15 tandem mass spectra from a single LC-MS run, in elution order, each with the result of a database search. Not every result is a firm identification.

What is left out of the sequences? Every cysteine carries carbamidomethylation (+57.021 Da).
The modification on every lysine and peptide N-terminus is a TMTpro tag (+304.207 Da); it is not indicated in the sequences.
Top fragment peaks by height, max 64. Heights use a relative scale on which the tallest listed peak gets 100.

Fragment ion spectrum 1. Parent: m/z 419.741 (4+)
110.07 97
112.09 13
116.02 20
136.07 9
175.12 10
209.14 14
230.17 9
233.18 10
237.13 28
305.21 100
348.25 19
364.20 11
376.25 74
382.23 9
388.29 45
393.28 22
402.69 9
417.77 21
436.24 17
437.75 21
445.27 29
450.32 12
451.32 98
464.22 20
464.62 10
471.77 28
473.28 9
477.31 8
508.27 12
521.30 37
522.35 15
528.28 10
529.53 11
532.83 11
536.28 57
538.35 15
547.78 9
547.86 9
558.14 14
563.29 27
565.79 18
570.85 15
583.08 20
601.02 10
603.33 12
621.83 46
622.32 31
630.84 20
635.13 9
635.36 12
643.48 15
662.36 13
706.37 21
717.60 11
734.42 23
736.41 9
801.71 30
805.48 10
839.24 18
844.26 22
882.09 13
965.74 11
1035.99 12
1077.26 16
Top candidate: ACVVHGSD[Dehydrated]LK
Chance of being right: 70%
Could also be: ACVVHGS[Dehydrated]DLK - 15%
The site of the modification is ambiguous.
Assignments for the leading candidate: 110.07: Imm-H, 305.21: cleaved tag, 348.25: a1, 376.25: b1, 436.24: b5++, 451.32: y1, 471.77: y6++, 508.27: b7++, 521.30: y7++, 536.28: b2, 547.78: b8-H2O++, 635.36: b3, 734.42: b4, 805.48: y5

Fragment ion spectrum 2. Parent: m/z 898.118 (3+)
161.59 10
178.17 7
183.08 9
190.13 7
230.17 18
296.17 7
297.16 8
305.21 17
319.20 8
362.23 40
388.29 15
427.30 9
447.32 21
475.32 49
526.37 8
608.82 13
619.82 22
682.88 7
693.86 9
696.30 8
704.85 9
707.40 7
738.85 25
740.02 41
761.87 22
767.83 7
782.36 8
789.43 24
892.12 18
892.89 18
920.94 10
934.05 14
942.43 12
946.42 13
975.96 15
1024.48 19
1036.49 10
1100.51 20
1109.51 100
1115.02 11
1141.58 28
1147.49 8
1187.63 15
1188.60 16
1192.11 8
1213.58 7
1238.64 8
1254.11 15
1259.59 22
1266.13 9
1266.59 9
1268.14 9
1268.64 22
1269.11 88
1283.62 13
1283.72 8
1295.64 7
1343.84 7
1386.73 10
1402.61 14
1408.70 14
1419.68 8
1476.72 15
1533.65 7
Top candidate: GQTGN[Deamidated]SSRGPGDGGNRDHWK
Chance of being right: 20%
Could also be: GQ[Deamidated]TGNSSRGPGDGGNRDHWK - 5%
Assignments for the leading candidate: 305.21: cleaved tag, 319.20: y2++, 362.23: b1, 608.82: y7++, 738.85: b13++, 892.12: p-H2O+++, 1419.68: b12, 1476.72: b13

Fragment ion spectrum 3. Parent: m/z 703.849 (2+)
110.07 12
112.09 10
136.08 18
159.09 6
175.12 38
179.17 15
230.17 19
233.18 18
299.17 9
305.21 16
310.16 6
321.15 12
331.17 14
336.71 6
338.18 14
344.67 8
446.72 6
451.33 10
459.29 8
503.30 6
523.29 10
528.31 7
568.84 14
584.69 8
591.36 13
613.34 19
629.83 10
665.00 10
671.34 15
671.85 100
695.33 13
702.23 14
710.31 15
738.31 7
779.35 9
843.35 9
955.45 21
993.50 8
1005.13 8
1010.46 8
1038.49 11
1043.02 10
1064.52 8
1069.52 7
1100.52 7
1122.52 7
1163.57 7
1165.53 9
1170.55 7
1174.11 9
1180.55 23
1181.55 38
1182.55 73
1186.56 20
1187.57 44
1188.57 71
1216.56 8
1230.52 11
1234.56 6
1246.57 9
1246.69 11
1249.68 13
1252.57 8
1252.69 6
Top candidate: M[Oxidation]ACCLLYR
Chance of being right: 75%
Assignments: 112.09: Imm-R-NH3, 136.08: Imm-Y, 175.12: y1, 305.21: cleaved tag, 321.15: y2-NH3, 338.18: y2, 523.29: b2, 671.85: p-CH4SO++, 695.33: p-NH3++, 779.35: b4-CH4SO, 843.35: b4, 955.45: y7, 1069.52: b6

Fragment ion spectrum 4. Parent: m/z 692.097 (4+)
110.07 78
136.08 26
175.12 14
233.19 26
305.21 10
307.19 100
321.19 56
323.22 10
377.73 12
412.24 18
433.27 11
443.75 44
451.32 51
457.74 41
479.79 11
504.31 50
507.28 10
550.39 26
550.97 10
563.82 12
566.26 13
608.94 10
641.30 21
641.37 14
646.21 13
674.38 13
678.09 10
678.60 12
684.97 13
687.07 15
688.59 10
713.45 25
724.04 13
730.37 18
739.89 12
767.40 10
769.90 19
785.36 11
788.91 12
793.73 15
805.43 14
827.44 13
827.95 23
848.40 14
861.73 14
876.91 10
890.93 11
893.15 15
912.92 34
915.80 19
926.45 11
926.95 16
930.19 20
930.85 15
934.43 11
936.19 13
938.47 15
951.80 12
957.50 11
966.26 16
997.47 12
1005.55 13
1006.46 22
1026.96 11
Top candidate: QAHLCVLASNCDEPMYVK with a sodium ion in place of a proton (+21.982 Da) (unlocalised)
Chance of being right: 90%
Assignments: 110.07: Imm-H, 136.08: Imm-Y, 305.21: cleaved tag, 321.19: b3++, 377.73: b4++, 433.27: b1, 451.32: y1, 457.74: b5++, 504.31: b2, 507.28: b6++, 550.39: y2, 563.82: b7++, 641.37: b3, 713.45: y3, 848.40: b12++, 876.91: y12++, 912.92: b13++, 926.45: y13++, 926.95: y13++ isotope, 1006.46: y14++, 1026.96: b15++

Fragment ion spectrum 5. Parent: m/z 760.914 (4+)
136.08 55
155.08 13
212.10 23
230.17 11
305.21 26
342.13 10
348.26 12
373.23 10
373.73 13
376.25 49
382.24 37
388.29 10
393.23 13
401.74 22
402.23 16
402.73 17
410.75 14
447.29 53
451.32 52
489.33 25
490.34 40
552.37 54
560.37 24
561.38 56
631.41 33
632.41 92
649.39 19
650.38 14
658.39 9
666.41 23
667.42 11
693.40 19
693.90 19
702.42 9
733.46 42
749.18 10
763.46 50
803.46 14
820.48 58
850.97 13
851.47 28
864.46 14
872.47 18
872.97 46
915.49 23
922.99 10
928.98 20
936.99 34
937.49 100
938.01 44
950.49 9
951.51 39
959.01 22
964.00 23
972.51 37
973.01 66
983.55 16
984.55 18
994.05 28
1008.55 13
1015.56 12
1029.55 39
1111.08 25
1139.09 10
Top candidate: AAPRTFLRPSPEDEAIYGPNTK picked at isotope +2
Chance of being right: 85%
Mods: only the fixed ones | Molecular formula: C124[13C]14H218N32[15N]4O40
Assignments: 136.08: Imm-Y, 305.21: cleaved tag, 342.13: int. PED, 348.26: a1, 373.23: y4-H2O++, 373.73: y4-H2O++ isotope, 376.25: b1, 382.24: y4++, 401.74: y5-H2O++, 402.23: y5-NH3++, 402.73: y5-NH3++ isotope, 410.75: y5++, 447.29: b2, 451.32: y1, 552.37: y2, 649.39: y3-NH3, 666.41: y3, 763.46: y4, 803.46: y5-NH3, 820.48: y5, 983.55: y6, 984.55: y6 isotope, 1111.08: y17-NH3++

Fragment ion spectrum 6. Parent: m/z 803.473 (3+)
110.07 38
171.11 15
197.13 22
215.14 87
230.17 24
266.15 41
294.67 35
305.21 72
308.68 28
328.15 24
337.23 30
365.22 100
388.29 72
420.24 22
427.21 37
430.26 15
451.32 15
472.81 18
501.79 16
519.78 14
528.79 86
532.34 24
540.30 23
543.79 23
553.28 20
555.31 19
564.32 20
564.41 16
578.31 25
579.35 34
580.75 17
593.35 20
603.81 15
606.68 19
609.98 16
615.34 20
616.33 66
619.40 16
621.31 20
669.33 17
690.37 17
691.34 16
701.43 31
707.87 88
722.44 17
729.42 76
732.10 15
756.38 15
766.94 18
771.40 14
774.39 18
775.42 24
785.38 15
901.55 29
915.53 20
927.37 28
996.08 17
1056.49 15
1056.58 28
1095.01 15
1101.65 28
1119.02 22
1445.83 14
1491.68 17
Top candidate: SSHLPTEVIEKPPAVPV
Chance of being right: 55%
Assignments: 110.07: Imm-H, 197.13: y2-H2O, 215.14: y2, 266.15: int. PPA, 305.21: cleaved tag, 308.68: b3++, 328.15: int. PTE, 365.22: b4++, 427.21: int. PTEV, 519.78: b7-H2O++, 528.79: b7++, 540.30: int. PTEVI, 578.31: b8++, 579.35: y6, 616.33: b3, 690.37: b10-H2O++, 729.42: b4, 915.53: b11++, 1056.58: b7

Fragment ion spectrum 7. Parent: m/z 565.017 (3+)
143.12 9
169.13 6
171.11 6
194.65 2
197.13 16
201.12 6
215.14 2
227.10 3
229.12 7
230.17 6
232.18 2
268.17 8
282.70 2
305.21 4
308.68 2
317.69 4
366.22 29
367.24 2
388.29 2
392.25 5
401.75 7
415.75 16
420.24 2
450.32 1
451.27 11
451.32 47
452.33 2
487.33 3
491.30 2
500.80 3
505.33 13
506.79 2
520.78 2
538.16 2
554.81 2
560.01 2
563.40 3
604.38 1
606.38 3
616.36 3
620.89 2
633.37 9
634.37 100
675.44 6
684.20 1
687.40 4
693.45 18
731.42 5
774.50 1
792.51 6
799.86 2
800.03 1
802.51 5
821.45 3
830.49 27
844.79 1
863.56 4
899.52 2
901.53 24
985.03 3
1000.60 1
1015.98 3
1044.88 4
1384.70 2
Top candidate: SLEPVAVELK
Chance of being right: 99%
Mods: only the fixed ones | Molecular formula: C65[13C]14H135N13[15N]4O22
Assignments: 143.12: int. VA-CO, 169.13: int. PV-CO, 171.11: int. VA, 197.13: int. PV, 201.12: int. VE-CO, 227.10: int. EP, 229.12: int. VE, 268.17: int. PVA, 282.70: y2++, 305.21: cleaved tag, 367.24: int. PVAV, 392.25: b1, 451.32: y1, 505.33: b2, 606.38: a3, 616.36: b3-H2O, 634.37: b3, 675.44: y3-H2O, 693.45: y3, 731.42: b4, 774.50: y4-H2O, 792.51: y4, 830.49: b5, 863.56: y5, 901.53: b6, 1000.60: b7

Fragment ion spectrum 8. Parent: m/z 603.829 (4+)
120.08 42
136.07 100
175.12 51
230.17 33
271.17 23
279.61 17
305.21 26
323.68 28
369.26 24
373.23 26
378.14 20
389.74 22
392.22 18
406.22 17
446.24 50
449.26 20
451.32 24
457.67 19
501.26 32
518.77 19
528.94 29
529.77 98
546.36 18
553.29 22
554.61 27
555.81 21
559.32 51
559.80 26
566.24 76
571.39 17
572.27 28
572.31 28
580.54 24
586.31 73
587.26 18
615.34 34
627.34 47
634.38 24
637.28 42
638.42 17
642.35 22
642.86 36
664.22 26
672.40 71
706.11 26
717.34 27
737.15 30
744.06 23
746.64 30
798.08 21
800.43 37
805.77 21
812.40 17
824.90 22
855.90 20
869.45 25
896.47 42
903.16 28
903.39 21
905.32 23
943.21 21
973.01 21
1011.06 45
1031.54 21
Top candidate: GHAGTCLGILANDGVLLAAER
Chance of being right: 90%
Mods: only the fixed ones | Molecular formula: C97[13C]7H175N29[15N]2O32S
Assignments: 175.12: y1, 305.21: cleaved tag, 446.24: y4, 501.26: b7++, 529.77: b8++, 555.81: y11-H2O++, 559.32: y5, 586.31: b9++, 642.86: b10++, 672.40: y6, 812.40: b14-H2O++, 1011.06: b18-NH3++

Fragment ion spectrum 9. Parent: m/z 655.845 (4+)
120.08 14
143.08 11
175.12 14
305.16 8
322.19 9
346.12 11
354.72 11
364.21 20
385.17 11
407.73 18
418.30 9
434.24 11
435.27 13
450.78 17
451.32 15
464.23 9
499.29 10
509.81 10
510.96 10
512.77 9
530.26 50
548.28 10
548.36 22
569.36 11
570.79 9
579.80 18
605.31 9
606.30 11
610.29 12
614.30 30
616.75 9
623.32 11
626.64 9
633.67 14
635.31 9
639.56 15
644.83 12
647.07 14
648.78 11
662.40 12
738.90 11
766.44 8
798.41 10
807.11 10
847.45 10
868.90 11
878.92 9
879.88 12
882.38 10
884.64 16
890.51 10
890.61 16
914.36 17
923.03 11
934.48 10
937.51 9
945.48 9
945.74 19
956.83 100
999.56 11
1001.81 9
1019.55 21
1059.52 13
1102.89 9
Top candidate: GHLDSMNVSLNQEDLNLLFR picked at isotope +1
Chance of being right: 98%
Mods: only the fixed ones | Molecular formula: C107[13C]7H184N30[15N]2O36S
Assignments: 120.08: Imm-F, 175.12: y1, 305.16: y2-NH3, 322.19: y2, 364.21: b4++, 407.73: b5++, 435.27: y3, 464.23: b6-H2O++, 499.29: b2, 530.26: b7++, 548.36: y4, 570.79: b8-H2O++, 579.80: b8++, 614.30: b9-H2O++, 623.32: b9++, 662.40: y5, 890.51: y7, 945.48: b6, 1019.55: y8, 1059.52: b7

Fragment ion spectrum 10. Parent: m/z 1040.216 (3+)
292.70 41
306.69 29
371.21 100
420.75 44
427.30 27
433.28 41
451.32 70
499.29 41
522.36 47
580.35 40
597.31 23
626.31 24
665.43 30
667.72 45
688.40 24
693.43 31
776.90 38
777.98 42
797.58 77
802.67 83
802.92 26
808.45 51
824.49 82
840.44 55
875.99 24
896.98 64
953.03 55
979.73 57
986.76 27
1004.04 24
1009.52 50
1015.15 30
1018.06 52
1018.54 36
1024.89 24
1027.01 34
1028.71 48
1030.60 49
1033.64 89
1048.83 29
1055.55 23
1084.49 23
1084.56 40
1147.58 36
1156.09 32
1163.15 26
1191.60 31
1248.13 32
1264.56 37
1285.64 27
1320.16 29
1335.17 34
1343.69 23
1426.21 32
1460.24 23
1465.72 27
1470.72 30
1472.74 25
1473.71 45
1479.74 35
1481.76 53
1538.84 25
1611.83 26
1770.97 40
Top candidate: QFIDSNPNQPLVILEMESGASAK and a sodium ion in place of a proton (+21.982 Da), position not fixed by the fragments
Chance of being right: 40%
Assignments: 433.28: b1, 451.32: y1, 522.36: y2, 580.35: b2, 665.43: a3, 693.43: b3, 808.45: b4, 824.49: y6, 1009.52: b6, 1055.55: y17++, 1084.56: y8, 1147.58: y19-NH3++, 1156.09: y19++, 1335.17: y22-NH3++, 1343.69: y22++, 1770.97: b13

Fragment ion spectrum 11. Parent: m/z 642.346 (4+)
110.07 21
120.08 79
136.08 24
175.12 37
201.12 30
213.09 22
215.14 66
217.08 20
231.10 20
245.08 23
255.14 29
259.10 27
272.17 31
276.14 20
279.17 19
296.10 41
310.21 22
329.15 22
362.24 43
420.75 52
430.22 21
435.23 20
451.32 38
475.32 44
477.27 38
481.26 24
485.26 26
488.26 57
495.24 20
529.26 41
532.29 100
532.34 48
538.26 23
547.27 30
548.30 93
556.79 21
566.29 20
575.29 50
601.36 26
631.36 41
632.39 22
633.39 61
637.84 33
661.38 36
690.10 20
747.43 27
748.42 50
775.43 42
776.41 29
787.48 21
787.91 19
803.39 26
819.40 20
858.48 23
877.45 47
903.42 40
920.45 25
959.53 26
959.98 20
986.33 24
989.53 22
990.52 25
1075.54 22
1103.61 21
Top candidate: GLGTDEESILTLLTSR[Deamidated]SNAQR
Chance of being right: 90%
Mods: citrullination on R16 | Molecular formula: C101[13C]7H185N29[15N]2O40
Assignments: 175.12: y1, 362.24: b1, 475.32: b2, 488.26: y4, 532.34: b3, 575.29: y5, 633.39: b4, 637.84: p-H2O++++, 748.42: b5, 819.40: y7, 877.45: b6, 903.42: y8-NH3, 920.45: y8

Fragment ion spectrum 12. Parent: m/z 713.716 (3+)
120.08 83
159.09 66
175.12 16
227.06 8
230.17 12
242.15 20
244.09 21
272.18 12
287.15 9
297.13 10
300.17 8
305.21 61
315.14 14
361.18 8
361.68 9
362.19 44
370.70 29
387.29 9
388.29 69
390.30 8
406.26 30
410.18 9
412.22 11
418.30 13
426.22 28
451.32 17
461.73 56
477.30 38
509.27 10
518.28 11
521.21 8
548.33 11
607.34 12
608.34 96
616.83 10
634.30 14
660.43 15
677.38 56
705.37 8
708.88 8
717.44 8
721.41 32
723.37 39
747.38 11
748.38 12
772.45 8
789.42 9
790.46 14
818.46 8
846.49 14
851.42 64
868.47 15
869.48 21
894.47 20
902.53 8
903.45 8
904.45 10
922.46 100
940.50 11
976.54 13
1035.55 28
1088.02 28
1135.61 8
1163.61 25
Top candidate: TAMDQALQWLED[Dehydrated]K
Chance of being right: 80%
Could also be: TAMDQALQWLE[Dehydrated]DK - 10%
The site of the modification is ambiguous.
Assignments for the leading candidate: 159.09: Imm-W, 227.06: int. ED[Dehydrated], 242.15: int. LQ, 244.09: int. DQ, 272.18: int. WL-CO, 287.15: int. QW-CO, 300.17: int. WL, 305.21: cleaved tag, 315.14: int. QW, 406.26: b1, 451.32: y1, 477.30: b2, 548.33: y2, 608.34: b3, 677.38: y3, 708.88: y9++, 723.37: b4, 772.45: y4-H2O, 790.46: y4, 851.42: b5, 894.47: a6, 904.45: b6-H2O, 922.46: b6, 976.54: y5, 1035.55: b7, 1135.61: a8, 1163.61: b8

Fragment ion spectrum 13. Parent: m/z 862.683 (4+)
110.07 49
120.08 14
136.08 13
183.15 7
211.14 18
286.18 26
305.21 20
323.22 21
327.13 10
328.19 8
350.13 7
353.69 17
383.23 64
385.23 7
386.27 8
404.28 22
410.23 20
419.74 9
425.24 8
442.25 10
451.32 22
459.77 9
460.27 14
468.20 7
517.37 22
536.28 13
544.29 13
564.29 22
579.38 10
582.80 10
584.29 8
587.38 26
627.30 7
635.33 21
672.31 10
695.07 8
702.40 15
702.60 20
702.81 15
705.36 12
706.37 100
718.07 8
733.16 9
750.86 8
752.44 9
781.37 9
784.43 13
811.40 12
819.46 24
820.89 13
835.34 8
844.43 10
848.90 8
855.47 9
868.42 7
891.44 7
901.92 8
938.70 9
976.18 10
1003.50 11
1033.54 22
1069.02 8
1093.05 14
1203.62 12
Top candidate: SGDAAIVDMVPGKPMCVESFSDYPPLG
Chance of being right: 90%
Mods: only the fixed ones | Molecular formula: C140[13C]14H241N31[15N]4O47S3
Assignments: 120.08: Imm-F, 136.08: Imm-Y, 286.18: y3, 305.21: cleaved tag, 328.19: int. IVD, 383.23: y4, 564.29: b3, 587.38: int. PGK, 635.33: b4, 706.37: b5, 819.46: b6, 1033.54: b8, 1093.05: y17++

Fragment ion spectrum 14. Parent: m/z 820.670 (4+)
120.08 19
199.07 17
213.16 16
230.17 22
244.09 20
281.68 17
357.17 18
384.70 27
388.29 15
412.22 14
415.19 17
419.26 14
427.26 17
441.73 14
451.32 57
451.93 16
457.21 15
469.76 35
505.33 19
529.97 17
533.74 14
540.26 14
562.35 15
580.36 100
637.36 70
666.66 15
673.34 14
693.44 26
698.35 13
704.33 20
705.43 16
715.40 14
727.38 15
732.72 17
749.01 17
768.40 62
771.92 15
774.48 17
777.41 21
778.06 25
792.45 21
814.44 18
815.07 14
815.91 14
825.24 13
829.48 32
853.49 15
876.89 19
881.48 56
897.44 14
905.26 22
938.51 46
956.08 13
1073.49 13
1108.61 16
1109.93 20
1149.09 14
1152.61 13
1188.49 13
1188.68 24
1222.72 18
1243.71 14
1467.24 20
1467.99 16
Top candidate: NFAMIGLGCGEGGEIIVTDMDTIEK picked at isotope +1
Chance of being right: 90%
Mods: only the fixed ones | Molecular formula: C129[13C]14H234N30[15N]4O46S3
Assignments: 120.08: Imm-F, 244.09: int. GEG, 281.68: y2-H2O++, 357.17: int. GGEI, 419.26: b1, 451.32: y1, 562.35: y2-H2O, 580.36: y2, 637.36: b3, 693.44: y3, 768.40: b4, 815.91: p-H2O++++, 853.49: a5, 881.48: b5, 938.51: b6, 1108.61: b8

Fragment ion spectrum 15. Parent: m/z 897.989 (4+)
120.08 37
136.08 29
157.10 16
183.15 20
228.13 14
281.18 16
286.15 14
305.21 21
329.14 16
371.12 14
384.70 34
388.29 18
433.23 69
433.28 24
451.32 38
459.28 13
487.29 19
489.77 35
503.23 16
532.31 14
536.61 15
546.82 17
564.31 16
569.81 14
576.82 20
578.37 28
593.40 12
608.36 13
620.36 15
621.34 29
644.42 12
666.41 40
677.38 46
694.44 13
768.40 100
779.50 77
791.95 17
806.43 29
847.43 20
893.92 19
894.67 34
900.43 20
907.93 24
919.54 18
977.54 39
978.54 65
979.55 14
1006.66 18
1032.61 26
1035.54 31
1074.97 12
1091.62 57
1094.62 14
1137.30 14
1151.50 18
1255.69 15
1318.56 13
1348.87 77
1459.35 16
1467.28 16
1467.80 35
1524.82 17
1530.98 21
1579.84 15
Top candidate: QMGFPLIYVEAEQ[Deamidated]VEDDRLLRLSQK picked at isotope +2
Chance of being right: 65%
Could also be: QMGFPLIYVEAEQVEDDRLLRLSQK picked at isotope +3 - 20%
A deamidated peptide is hard to tell from a heavier isotope of the unmodified one.
Assignments for the leading candidate: 120.08: Imm-F, 136.08: Imm-Y, 305.21: cleaved tag, 433.28: b1, 451.32: y1, 487.29: int. PLIY, 564.31: b2, 621.34: b3, 666.41: y3, 768.40: b4, 779.50: y4, 978.54: b6, 1091.62: b7

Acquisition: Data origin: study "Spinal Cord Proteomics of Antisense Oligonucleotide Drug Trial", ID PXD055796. Sample organism: Homo sapiens. Digested with trypsin. The mass spectrometer used was Orbitrap Astral, with HCD as the fragmentation method.